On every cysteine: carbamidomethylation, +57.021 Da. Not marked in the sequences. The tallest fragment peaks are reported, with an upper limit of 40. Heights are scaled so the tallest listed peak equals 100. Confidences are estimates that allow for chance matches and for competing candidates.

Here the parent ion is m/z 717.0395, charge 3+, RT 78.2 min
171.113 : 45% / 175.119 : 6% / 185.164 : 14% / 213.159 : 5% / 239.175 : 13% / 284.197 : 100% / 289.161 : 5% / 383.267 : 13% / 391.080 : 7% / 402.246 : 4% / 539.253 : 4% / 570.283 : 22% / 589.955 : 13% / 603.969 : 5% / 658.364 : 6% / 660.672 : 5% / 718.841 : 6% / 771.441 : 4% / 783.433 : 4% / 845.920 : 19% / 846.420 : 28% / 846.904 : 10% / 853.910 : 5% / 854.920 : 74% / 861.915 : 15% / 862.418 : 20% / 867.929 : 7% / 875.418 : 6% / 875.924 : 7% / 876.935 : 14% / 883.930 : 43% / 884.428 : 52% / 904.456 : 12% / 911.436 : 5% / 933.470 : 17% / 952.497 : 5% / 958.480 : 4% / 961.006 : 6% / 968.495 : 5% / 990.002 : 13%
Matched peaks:
m/z 175.119: y1 +R
m/z 289.161: y2 +N
m/z 402.246: y3 +I
m/z 658.364: y5 +QQ
m/z 771.441: y6 +L
m/z 883.930: y14(2+)
m/z 933.470: y15(2+) +V
m/z 990.002: y16(2+) +I
m/z 171.113: b2 +AV
m/z 284.197: b3 +I
m/z 383.267: b4 +V
m/z 875.418: y14-NH3(2+)
m/z 185.164: int. VI-CO
m/z 213.159: int. VI
m/z 875.924: y14-NH3(2+) M+1
m/z 884.428: y14(2+) M+1
Leading candidate: AVIVPFEQLNQTLQQINR and a calcium ion in place of two protons (+37.947 Da), position not fixed by the fragments
Probability correct: 0.40
Also possible: nothing close
Precursor neutral mass: 2148.097 Da

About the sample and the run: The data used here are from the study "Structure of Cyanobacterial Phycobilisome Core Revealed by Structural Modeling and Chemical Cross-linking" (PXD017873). Sample species: Synechocystis sp. PCC 6803 substr. GT-S. Phycobilisome core was cross-linked with BS3-H12/D12 (10-, 50- or 100-fold excess), quenched with Tris, desalted and acetone precipitated. It was reduced with TCEP, alkylated with iodoacetamide and digested with Lys-C and trypsin, then analysed by LC-MS/MS on a Q Exactive HF. The sample: treatment: BS3 chemical cross-linking. Proteins were cut into peptides with trypsin. Data were collected on Q Exactive HF.